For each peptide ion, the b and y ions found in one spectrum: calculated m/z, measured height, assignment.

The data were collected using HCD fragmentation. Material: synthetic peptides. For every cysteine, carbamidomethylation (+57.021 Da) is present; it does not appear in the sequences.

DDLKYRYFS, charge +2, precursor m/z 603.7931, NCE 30
[
	106.050	30 = y(1)
	231.061	180 = b(2)
	253.118	60 = y(2)
	344.145	40 = b(3)
	396.206	50 = b(6)^2+
	416.182	30 = y(3)
	432.224	310 = y(6)^2+
	477.738	100 = b(7)^2+
	488.766	659 = y(7)^2+
	546.280	140 = y(8)^2+
	551.272	120 = b(8)^2+
	572.283	160 = y(4)
	635.304	30 = b(5)
	735.346	999 = y(5)
	791.405	70 = b(6)
	863.441	490 = y(6)
	954.468	50 = b(7)
	976.525	60 = y(7)
	1101.536	20 = b(8)
]

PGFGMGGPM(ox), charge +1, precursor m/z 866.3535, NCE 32
[
	155.081	320 = b(2)
	166.053	350 = y(1)
	263.106	999 = y(2)
	302.150	190 = b(3)
	320.127	240 = y(3)
	359.171	579 = b(4)
	377.149	330 = y(4)
	508.189	220 = y(5)
	565.211	220 = y(6)
	604.255	220 = b(7)
	701.308	190 = b(8)
]

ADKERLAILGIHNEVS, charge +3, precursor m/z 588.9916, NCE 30
[
	106.050	400 = y(1)
	187.071	133 = b(2)
	205.118	200 = y(2)
	300.659	33 = b(5)^2+
	357.201	133 = b(6)^2+
	392.719	366 = b(7)^2+
	449.261	566 = b(8)^2+
	505.803	233 = b(9)^2+
	534.314	133 = b(10)^2+
	585.263	133 = y(5)
	590.856	100 = b(11)^2+
	659.385	366 = b(12)^2+
	698.347	33 = y(6)
	713.394	100 = b(6)
	716.407	300 = b(13)^2+
	725.904	100 = y(13)^2+
	755.368	300 = y(7)
	780.928	999 = b(14)^2+
	784.431	266 = b(7)
	789.952	133 = y(14)^2+
	830.462	300 = b(15)^2+
	847.465	67 = y(15)^2+
	868.452	233 = y(8)
	897.515	300 = b(8)
	981.536	33 = y(9)
	1010.599	33 = b(9)
	1067.621	67 = b(10)
	1180.705	133 = b(11)
]